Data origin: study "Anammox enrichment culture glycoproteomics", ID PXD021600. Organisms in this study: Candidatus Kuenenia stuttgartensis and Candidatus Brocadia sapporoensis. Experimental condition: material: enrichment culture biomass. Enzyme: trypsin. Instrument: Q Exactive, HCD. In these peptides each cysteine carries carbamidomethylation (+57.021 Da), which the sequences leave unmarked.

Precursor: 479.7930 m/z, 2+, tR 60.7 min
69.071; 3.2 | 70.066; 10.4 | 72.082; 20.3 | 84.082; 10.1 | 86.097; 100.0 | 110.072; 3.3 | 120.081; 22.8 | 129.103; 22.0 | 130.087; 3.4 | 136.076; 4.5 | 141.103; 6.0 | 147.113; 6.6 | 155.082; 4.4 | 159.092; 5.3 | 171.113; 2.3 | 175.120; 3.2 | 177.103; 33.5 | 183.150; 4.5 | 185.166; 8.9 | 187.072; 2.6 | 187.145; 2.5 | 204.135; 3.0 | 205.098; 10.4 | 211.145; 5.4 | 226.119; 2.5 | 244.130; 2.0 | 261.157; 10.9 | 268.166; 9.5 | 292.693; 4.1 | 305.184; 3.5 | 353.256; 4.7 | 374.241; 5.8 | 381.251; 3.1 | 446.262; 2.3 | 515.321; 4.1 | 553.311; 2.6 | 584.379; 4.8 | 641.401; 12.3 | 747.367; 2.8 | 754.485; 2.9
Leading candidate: GFIGPLLNK
How sure: 0.99
Elemental formula: C46H75N11O11 | Precursor error: +7.0 ppm | Explained intensity: 77% | Bond coverage: 6 of 8 | Protein match: Putative Na(+)-translocating NADH-quinone reductase subunit F (NqrF, Q1Q254) | Residues: 412-420 | Precursor neutral mass: 957.571 Da | Residues the ladder does not order: G1-F2, P5-L6
Identified fragments: 86.10 [immonium L/I], 177.10 [a2], 120.08 [immonium F], 129.10 [y1-H2O], 641.40 [y6], 261.16 [y2], 205.10 [b2], 70.07 [immonium P], 84.08 [immonium K-NH3], 268.17 [int(IGP)], 147.11 [y1], 374.24 [y3], 211.15 [int(PL)], 584.38 [y5], 183.15 [int(PL-CO)], 155.08 [int(GP)], 292.69 [y5++], 130.09 [y1-NH3], 381.25 [int(IGPL)], 754.49 [y7], 171.11 [int(IG)], 244.13 [y2-NH3]